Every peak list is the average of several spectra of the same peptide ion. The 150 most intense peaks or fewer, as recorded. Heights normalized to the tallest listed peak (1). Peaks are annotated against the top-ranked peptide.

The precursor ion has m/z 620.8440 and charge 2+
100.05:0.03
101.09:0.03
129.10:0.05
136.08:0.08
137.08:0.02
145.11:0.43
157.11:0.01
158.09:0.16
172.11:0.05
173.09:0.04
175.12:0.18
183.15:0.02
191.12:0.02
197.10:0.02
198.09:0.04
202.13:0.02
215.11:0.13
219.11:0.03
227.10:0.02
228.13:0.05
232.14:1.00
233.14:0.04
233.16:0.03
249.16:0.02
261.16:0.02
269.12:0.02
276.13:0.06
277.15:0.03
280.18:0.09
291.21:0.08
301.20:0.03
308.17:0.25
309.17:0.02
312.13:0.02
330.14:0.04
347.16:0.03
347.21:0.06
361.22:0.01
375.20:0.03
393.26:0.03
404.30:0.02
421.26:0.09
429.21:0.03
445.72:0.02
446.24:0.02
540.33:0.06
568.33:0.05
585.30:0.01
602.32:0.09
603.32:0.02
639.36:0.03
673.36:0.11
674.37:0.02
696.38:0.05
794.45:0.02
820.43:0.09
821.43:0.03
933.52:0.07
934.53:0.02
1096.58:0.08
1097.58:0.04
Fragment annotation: y1 +R = 175.12 | y2 +G = 232.14 | y3 +D = 347.16 | y6 +GVV = 602.32 | y7 +A = 673.36 | y8 +F = 820.43 | y9 +L = 933.52 | b1 +(+144.10)-Y = 308.17 | b2 +L = 421.26 | b3 +F = 568.33 | b4 +A = 639.36 | b5 +G = 696.38 | y1-H2O = 157.11 | y1-NH3 = 158.09 | y2-NH3 = 215.11 | y3-NH3 = 330.14 | y4-NH3 = 429.21 | y6-NH3 = 585.30 | a1 = 280.18 | a2 = 393.26 | a3 = 540.33 | int. FA-CO = 191.12 | int. FA = 219.11 | int. AGV = 228.13 | int. LF-CO = 233.16 | int. LF = 261.16 | int. FAG = 276.13 | int. FAGV = 375.20 | immonium Y = 136.08 | intact tag = 145.11 | immonium Y 13C = 137.08 | y2 13C = 233.14 | b1 13C = 309.17 | y6 13C = 603.32 | y7 13C = 674.37 | y8 13C = 821.43 | y9 13C = 934.53
Top hit: (+144.10)-YLFAGVVDGR, confident
Modified residues: an iTRAQ 4-plex tag on the N-terminus
Matched intensity: 81%

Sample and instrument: Sample species: Arabidopsis thaliana. Fragmentation mode: HCD.